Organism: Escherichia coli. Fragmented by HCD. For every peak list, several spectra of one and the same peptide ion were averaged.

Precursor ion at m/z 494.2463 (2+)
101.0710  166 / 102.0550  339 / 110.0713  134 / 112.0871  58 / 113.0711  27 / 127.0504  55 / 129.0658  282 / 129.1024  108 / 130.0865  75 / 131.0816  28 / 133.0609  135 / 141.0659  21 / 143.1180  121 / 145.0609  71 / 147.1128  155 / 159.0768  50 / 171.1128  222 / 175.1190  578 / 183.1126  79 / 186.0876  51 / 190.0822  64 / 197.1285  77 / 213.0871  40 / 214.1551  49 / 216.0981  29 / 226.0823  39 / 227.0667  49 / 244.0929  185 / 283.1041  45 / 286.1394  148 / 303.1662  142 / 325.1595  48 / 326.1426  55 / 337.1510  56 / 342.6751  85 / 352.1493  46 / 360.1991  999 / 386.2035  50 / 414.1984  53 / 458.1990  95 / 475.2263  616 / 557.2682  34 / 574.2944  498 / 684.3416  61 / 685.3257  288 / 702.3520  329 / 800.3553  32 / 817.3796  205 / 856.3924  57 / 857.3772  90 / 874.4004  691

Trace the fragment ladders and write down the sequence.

Neutral precursor mass: 986.478 Da, from m/z 494.2463 at charge 2+.

y series, C-terminal residue first, counted from water plus a proton (19.018):
y1 175.1190: +156.1012 = R
y3 360.1991: +185.0801 = possibly A + N, or G + Q
y4 475.2263: +115.0272 = D
y5 574.2944: +99.0681 = V
y6 702.3520: +128.0576 = Q
y7 817.3796: +115.0276 = D
y8 874.4004: +57.0208 = G
From the end of the y ladder to the whole peptide (MH+): 113.08 = L/I

b ladder from the N-terminus, baseline proton = 1.007:
b2 171.1128: +170.1055 = possibly A + V, or G + L/I
b3 286.1394: +115.0266 = D
b4 414.1984: +128.0590 = Q

Partial sequence: LGDQVD[185.0801 Da]R. I and L are not distinguished.

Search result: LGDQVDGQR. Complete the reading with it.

185.0801: GQ, 185.080 by calculation
The whole peptide comes to 986.478 Da, against 986.478 measured.

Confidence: very strong, 99%
Annotated peaks:
101.07: imm Q
112.09: imm R-NH3
143.12: a2
171.11: b2
175.12: y1
186.09: internal GQ
216.10: internal DQ-CO
244.09: internal DQ
286.14: b3
342.68: y6-H2O++
360.20: y3
386.20: a4
414.20: b4
458.20: y4-NH3
475.23: y4
557.27: y5-NH3
574.29: y5
684.34: y6-H2O
702.35: y6
800.36: y7-NH3
817.38: y7
856.39: y8-H2O
857.38: y8-NH3
874.40: y8